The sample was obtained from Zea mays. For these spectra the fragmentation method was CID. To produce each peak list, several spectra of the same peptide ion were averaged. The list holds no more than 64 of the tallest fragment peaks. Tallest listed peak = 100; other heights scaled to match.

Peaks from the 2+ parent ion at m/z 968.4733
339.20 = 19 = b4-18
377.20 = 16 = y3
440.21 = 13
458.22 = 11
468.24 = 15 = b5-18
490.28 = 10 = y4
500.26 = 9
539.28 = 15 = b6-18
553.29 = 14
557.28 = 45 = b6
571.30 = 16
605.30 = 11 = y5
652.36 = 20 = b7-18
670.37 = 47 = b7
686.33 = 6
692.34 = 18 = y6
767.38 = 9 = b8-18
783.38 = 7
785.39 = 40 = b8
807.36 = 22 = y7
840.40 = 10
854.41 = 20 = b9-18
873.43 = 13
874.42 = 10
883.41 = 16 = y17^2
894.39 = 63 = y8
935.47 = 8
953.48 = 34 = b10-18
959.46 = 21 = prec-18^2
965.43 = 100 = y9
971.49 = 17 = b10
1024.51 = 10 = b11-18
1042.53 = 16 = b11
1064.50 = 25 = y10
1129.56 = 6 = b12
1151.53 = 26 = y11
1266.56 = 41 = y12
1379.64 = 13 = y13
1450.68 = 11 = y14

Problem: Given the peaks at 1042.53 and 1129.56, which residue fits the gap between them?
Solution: Subtraction gives 87.03, which matches the residue mass of serine (S) (87.03).

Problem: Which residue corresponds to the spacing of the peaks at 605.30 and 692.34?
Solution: The spacing of 87.04 matches serine (S), whose residue mass is 87.03.

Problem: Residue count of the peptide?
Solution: Residues: 19.

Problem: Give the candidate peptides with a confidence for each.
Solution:
- AVSVEALDSVASDSDLETK (99%)

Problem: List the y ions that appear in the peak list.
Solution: y3, y4, y5, y6, y7, y8, y9, y10, y11, y12, y13, y14 and y17.

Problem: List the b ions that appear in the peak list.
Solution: b6, b7, b8, b10, b11 and b12.